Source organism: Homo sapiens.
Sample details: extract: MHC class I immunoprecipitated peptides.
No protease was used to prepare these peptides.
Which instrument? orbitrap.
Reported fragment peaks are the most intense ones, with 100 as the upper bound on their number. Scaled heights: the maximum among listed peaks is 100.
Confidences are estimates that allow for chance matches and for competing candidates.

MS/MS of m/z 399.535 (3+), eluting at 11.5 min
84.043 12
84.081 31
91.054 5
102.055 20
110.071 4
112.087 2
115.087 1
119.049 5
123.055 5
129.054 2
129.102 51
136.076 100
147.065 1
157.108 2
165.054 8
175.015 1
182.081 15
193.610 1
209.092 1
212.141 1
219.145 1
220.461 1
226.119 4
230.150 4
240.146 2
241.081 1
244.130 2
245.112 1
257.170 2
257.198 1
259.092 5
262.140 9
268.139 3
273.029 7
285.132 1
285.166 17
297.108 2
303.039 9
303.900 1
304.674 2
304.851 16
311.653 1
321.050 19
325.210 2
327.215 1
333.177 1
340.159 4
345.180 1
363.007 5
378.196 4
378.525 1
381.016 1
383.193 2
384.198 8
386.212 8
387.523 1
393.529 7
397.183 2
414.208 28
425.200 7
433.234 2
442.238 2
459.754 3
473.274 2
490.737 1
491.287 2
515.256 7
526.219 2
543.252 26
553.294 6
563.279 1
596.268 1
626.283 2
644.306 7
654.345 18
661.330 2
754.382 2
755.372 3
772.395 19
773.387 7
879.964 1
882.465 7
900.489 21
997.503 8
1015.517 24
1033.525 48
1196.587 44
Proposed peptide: RQEETKKDY
Confidence: 0.99
PTMs: none
Chemical formula: C50H81N15O19
Monoisotopic mass: 1195.5833 Da
Backbone bonds with an ion: 7 of 8
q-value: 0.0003
Source protein: Ankyrin repeat domain-containing protein 27 (ANKRD27, Q96NW4)
Protein positions: 659-667
Species: Homo sapiens
Observed mass: 1195.583 Da
Peak assignments:
ion	m/z
Y immonium	136.076
precursor	1196.587
K-NH3 immonium	84.081
b3	414.208
b4	543.252
b8	1015.517
b7	900.489
E immonium	102.055
b6	772.395
y5	654.345
b2	285.166
y1	182.081
E-H2O immonium	84.043
a3	386.212
b8-H2O	997.503
a4	515.256
precursor-H2O+++	393.529
y3	425.200
y4	553.294
internal-EE	259.092
internal-TK	230.150
b2-NH3	268.139
b6-NH3	755.372
internal-TKKD	473.274
b3-NH3	397.183
b7-NH3++	442.238
b6-H2O	754.382
y2	297.108
y6-H2O++	383.193
R-NH3 immonium	112.087
internal-KD	244.130
b4-NH3	526.219
a2	257.170
b5-H2O	626.283
internal-TK-H2O	212.141
internal-KK	257.198
internal-EE-H2O	241.081